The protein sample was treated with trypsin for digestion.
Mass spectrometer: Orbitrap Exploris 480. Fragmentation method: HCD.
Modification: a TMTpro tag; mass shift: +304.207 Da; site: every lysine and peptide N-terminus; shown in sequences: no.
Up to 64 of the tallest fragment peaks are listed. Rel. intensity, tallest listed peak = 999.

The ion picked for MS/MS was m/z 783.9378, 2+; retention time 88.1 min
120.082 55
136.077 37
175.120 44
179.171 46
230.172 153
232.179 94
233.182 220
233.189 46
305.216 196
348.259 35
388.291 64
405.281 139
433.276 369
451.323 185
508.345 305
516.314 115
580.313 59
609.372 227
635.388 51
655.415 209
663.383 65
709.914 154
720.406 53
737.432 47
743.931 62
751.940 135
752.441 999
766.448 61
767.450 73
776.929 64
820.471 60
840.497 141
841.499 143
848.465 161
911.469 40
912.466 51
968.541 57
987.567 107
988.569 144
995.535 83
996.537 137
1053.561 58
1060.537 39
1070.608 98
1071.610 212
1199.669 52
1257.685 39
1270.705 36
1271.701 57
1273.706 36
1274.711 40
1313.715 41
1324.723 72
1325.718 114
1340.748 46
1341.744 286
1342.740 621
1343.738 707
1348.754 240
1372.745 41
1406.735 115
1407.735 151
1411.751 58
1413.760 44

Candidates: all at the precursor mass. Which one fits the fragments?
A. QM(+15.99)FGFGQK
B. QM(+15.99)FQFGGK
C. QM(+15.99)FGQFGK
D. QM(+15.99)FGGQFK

QM(+15.99)FGQFGK, labeled C.

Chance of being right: 0.99
Labelled peaks: 451.32 -> y1, 508.35 -> y2, 655.42 -> y3, 840.50 -> y5, 987.57 -> y6, 433.28 -> b1, 580.31 -> b2, 912.47 -> b5, 766.45 -> y4-NH3, 1070.61 -> y7-CH4SO, 516.31 -> b2-CH4SO, 663.38 -> b3-CH4SO, 720.41 -> b4-CH4SO, 848.47 -> b5-CH4SO, 995.54 -> b6-CH4SO, 405.28 -> a1, 751.94 -> parent-CH4SO++, 120.08 -> imm(F), 305.22 -> whole tag, 841.50 -> y5 iso1